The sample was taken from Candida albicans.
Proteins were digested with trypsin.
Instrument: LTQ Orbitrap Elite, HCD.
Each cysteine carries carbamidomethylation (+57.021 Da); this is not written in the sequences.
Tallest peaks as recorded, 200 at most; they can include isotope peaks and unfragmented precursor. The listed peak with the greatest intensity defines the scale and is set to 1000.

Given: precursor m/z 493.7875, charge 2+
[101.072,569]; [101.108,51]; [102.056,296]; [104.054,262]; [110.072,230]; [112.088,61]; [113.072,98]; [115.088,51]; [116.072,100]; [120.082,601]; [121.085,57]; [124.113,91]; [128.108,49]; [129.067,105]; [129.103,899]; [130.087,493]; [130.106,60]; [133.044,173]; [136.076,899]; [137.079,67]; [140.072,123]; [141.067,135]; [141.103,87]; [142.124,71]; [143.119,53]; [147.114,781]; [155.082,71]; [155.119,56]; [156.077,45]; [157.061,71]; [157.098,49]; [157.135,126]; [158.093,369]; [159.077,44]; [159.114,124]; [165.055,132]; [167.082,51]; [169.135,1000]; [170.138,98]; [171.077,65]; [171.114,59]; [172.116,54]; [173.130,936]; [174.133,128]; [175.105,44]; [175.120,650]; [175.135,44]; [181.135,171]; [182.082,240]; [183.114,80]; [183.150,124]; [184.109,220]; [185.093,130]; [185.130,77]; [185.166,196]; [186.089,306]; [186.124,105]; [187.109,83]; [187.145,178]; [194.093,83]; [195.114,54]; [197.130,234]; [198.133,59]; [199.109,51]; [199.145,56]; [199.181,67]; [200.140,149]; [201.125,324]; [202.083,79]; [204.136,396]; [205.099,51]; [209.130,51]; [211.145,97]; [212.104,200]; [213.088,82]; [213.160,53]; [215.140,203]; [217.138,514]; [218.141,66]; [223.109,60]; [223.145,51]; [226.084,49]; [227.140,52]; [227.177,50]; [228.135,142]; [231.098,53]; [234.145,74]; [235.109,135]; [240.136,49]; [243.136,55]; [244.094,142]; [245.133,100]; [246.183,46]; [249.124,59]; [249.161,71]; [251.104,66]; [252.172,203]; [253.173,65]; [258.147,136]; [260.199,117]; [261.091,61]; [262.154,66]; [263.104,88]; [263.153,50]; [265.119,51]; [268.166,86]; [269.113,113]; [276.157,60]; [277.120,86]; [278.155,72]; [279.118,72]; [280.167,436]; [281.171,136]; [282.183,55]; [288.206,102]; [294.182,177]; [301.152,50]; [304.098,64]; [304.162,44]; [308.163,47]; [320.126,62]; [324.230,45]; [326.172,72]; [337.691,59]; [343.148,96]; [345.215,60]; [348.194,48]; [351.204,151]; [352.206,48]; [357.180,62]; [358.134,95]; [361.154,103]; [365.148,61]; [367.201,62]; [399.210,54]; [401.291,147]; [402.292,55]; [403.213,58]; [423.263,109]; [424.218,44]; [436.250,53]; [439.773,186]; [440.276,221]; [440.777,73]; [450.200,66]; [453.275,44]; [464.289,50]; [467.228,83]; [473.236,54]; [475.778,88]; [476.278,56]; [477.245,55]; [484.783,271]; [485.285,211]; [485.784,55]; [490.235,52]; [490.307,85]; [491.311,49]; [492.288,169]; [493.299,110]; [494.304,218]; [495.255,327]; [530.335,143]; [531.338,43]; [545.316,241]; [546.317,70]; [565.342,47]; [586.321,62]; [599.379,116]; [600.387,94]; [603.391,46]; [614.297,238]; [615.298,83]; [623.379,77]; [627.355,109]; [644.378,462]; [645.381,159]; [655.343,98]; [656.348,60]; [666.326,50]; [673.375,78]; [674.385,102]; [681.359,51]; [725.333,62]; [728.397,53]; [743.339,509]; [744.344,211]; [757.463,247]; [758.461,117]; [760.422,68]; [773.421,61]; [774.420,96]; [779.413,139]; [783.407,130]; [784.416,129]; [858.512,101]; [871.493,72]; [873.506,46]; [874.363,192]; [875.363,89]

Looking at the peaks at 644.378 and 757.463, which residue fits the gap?
A gap of 113.085 fits leucine or isoleucine (L/I), residue mass 113.084.

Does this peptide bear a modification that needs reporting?
No modification to report.

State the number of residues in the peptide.
Residue count: 8.

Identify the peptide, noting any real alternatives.
QTINELLR, confident, 99%

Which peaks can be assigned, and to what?
ion	m/z
a1	101.072
imm. E	102.056
imm. R-NH3	112.088
y1-NH3	158.093
y1	175.120
b2-H2O	212.104
b2-NH3	213.088
y2	288.206
b3-NH3	326.172
y3	401.291
y3 isotope	402.292
p-H2O(2+)	484.783
p-H2O(2+) isotope	485.285
p-H2O(2+) 2nd isotope	485.784
y4	530.335
y4 isotope	531.338
y5-NH3	627.355
y5	644.378
y5 isotope	645.381
b6-H2O	681.359
y6	757.463
y6 isotope	758.461
y7	858.512

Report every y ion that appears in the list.
y1, y2, y3, y4, y5, y6 and y7.

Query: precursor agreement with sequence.
Expected m/z 493.7851; deviation +4.9 ppm.